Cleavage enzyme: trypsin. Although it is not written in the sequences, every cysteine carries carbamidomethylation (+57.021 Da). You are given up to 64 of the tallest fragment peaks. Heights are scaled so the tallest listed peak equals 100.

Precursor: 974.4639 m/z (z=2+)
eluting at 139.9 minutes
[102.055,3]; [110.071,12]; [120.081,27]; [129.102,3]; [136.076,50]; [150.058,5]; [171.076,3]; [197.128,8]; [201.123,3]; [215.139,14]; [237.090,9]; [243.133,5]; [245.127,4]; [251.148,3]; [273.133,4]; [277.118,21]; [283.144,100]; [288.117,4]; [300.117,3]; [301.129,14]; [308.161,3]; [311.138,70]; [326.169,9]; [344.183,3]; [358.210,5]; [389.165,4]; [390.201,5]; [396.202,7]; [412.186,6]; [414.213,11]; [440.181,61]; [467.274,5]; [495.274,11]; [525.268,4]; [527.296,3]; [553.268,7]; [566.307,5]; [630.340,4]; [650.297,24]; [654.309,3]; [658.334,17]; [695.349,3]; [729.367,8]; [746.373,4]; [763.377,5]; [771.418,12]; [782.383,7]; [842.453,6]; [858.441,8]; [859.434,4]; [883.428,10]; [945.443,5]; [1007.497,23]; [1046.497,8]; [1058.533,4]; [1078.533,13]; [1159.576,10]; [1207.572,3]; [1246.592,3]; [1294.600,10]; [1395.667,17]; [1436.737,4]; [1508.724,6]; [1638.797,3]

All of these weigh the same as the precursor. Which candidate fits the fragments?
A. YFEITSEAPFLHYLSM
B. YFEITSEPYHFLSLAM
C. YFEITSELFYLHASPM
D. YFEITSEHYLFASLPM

The answer is A. Matched b and y ions: 14 for A, 10 for B, 10 for C and 10 for D.

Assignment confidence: high
Matched peaks: y1 +M at 150.058 | y2 +S at 237.090 | y5 +HYL at 650.297 | y6 +L at 763.377 | y8 +PF at 1007.497 | y9 +A at 1078.533 | y10 +E at 1207.572 | y11 +S at 1294.600 | y12 +T at 1395.667 | y13 +I at 1508.724 | b2 +YF at 311.138 | b3 +E at 440.181 | b4 +I at 553.268 | b5 +T at 654.309 | a2 at 283.144 | a3 at 412.186 | a4 at 525.268 | int IT-H2O at 197.128 | int LS at 201.123 | int IT at 215.139 | int EI at 243.133 | int PF at 245.127 | int LH at 251.148 | int HY-CO at 273.133 | int FE at 277.118 | int SEA at 288.117 | int HY at 301.129 | int EIT-H2O at 326.169 | int EIT at 344.183 | int PFL at 358.210 | int TSEA at 389.165 | int FEI at 390.201 | int LHY at 414.213 | int LHYL at 527.296 | int PFLHY at 658.334 | int PFLHYL at 771.418 | imm. E at 102.055 | imm. H at 110.071 | imm. F at 120.081 | imm. Y at 136.076